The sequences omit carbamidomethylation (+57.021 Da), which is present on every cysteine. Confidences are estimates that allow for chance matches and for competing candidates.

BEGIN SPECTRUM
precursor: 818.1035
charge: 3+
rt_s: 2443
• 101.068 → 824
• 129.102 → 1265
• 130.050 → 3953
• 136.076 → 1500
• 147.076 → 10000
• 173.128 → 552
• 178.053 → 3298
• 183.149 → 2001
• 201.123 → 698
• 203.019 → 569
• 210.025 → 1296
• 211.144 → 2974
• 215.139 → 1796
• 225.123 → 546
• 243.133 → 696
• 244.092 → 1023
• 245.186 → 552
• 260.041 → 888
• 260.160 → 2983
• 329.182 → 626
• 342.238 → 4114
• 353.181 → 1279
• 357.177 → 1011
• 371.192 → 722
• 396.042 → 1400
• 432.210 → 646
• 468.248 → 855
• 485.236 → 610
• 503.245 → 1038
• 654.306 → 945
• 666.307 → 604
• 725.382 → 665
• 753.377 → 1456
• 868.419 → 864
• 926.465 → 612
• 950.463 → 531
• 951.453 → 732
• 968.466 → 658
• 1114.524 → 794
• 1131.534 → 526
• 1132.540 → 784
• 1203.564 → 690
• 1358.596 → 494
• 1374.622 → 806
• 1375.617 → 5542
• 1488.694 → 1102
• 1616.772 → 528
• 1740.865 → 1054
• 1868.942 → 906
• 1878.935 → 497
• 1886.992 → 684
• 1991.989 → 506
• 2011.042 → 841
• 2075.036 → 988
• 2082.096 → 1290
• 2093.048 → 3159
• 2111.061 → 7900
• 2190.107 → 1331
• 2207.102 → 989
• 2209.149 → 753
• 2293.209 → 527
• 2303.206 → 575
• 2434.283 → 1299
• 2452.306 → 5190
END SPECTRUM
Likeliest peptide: ELQAEAKSYFEKSKEQLTPLI [90%]
Calculated monoisotopic mass: 2451.2897 Da
Explained intensity: 35%
Bonds covered: 4 of 20
Measured neutral mass: 2451.289 Da
Residues whose order the peaks leave open: E1-L2, A4-T18
Peak labels:
mz,ion
2111.061,b18
2452.306,precursor
342.238,y3
2093.048,b18-H2O
215.139,a2
136.076,imm. Y
753.377,b7-NH3
2190.107,b19-H2O
2082.096,y18
353.181,b3-H2O
371.192,b3
243.133,b2
329.182,int(EAK)
2303.206,b20-H2O
245.186,y2
225.123,b2-H2O
1991.989,b17-H2O
1878.935,b16-H2O

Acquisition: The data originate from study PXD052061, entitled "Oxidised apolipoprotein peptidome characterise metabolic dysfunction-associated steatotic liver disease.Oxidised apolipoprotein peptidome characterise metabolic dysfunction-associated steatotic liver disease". The sample was prepared from Homo sapiens. Experimental condition: material: serum. No protease step here; the peptides were measured undigested. The mass spectrometer was Q Exactive.